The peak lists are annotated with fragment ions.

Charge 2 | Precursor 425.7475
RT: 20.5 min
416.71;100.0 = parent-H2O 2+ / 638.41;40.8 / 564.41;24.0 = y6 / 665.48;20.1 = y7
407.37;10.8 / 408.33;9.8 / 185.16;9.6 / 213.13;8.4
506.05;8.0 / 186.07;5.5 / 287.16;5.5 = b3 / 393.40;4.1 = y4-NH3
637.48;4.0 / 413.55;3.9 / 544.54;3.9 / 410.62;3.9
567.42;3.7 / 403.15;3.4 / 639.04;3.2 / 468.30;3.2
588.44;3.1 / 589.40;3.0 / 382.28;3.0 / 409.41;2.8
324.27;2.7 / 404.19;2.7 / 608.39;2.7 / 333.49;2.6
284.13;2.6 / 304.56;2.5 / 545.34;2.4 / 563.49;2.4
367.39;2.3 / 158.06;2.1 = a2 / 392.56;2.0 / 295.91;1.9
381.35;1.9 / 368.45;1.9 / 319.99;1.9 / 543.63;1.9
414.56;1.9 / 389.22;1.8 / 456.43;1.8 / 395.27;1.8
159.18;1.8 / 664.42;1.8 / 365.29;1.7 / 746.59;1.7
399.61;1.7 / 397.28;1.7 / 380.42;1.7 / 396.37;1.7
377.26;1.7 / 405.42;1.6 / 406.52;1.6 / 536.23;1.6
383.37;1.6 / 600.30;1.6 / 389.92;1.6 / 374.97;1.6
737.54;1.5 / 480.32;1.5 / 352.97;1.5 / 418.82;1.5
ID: NATPGGVVK(+8)
Chance of being right: 0.90
Modified residues: a heavy SILAC label on K9; Theoretical neutral mass: 849.4800 Da; Precursor mass error: +0.6 ppm; Matched intensity: 43%; Cleavages seen: 2 of 8; Source protein: Large ribosomal subunit protein uL14 (rplN, A6QJ82); Precursor neutral mass: 849.480 Da

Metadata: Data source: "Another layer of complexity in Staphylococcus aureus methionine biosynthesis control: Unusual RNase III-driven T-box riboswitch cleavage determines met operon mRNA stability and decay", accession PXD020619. Species of origin: Staphylococcus aureus subsp. aureus str. Newman. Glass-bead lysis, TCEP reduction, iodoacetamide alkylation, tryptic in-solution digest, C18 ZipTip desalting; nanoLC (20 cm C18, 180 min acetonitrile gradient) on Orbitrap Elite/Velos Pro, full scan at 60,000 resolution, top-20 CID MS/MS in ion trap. The sample was digested using trypsin. Precursor fragmentation: CID. The fragment scans are low resolution (about ±0.5 m/z).